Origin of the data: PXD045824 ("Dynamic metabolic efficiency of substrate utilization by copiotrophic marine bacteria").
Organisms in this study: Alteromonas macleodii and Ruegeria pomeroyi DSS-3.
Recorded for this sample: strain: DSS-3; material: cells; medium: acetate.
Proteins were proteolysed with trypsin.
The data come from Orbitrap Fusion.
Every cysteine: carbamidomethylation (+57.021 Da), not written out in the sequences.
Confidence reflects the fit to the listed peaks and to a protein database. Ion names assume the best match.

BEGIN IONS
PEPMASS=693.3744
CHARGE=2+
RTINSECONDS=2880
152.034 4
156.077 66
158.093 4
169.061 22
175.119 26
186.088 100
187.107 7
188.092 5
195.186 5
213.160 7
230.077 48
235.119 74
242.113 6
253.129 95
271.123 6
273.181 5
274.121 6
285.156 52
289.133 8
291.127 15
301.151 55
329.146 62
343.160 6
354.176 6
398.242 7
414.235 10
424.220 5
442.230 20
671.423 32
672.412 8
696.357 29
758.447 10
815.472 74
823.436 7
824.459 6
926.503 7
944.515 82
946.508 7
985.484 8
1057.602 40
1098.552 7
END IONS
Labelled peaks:
- 944.515: y9
- 815.472: y8
- 329.146: b4
- 301.151: a4
- 230.077: b3
- 1057.602: y10
- 671.423: y6
- 175.119: y1
- 442.230: b5
- 758.447: y7
- 414.235: a5
- 926.503: y9-H2O
- 242.113: internal GSP
- 343.160: internal GSPT
- 424.220: b5-H2O
- 158.093: y1-NH3
Best match: GGDVIEGSPTAVKR
Estimated confidence: confident
Mods: none
Chemical formula: C58H100N18O21
Calculated mass: 1384.7310 Da
Error: +2.3 ppm
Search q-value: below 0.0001
Protein match: Transporter, Tim44 family (SPO3886, Q5LLN6)
Species: Ruegeria pomeroyi